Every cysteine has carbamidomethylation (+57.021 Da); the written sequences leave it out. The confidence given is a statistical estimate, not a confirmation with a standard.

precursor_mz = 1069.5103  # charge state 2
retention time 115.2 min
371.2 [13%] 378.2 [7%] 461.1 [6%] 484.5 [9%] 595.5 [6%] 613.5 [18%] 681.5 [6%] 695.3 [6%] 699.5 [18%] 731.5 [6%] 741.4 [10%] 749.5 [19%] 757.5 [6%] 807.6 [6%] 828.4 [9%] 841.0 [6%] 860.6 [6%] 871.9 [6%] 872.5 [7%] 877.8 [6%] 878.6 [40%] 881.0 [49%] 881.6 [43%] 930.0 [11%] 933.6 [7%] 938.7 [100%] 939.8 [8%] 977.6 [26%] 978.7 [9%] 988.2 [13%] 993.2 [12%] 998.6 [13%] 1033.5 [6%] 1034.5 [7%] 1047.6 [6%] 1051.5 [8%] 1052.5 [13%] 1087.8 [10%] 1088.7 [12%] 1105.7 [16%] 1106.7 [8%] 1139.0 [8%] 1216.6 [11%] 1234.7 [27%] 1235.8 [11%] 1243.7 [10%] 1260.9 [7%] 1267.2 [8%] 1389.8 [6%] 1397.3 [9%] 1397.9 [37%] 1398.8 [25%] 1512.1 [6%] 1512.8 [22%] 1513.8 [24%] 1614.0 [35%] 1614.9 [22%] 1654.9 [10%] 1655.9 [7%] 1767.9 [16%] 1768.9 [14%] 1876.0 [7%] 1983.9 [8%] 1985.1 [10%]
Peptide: YVDFTDYEQVEK[Label:13C(6)15N(2)]EITDK[Label:13C(6)15N(2)]
Posterior probability: 0.99
Modifications: a heavy SILAC label on K12 and a heavy SILAC label on K17 | Chemical formula: C83[13C]12H140N16[15N]4O35 | Calculated monoisotopic mass: 2137.0074 Da | Cleavages seen: 15 of 16 | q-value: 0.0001 | Neutral mass: 2137.006 Da | Residues the ladder does not order: T15-D16
Annotated peaks: [(371.2, "y_3"), (378.2, "b_3"), (484.5, "y_4"), (595.5, "y_5-H2O"), (613.5, "y_5"), (699.5, "y_11²⁺"), (731.5, "y_6-H2O"), (741.4, "b_6"), (749.5, "y_6"), (807.6, "y_13²⁺"), (860.6, "y_7-H2O"), (878.6, "y_7"), (881.0, "y_14²⁺"), (938.7, "y_15²⁺"), (977.6, "y_8"), (978.7, "y_8 M+1"), (988.2, "y_16²⁺"), (1033.5, "b_8"), (1088.7, "y_9-NH3"), (1105.7, "y_9"), (1106.7, "y_9 M+1"), (1234.7, "y_10"), (1235.8, "y_10 M+1"), (1389.8, "b_11"), (1397.9, "y_11"), (1398.8, "y_11 M+1"), (1512.8, "y_12"), (1513.8, "y_12 M+1"), (1614.0, "y_13"), (1614.9, "y_13 M+1"), (1654.9, "b_13"), (1655.9, "b_13 M+1"), (1767.9, "b_14"), (1768.9, "b_14 M+1"), (1876.0, "y_15"), (1983.9, "b_16"), (1985.1, "b_16 M+1")]

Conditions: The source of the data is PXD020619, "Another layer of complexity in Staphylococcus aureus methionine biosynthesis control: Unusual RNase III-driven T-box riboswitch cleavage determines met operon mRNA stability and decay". Sample organism: Staphylococcus aureus subsp. aureus str. Newman. The sample was digested using trypsin. Which fragmentation method? CID. MS2 resolution: low (0.5 m/z tolerance).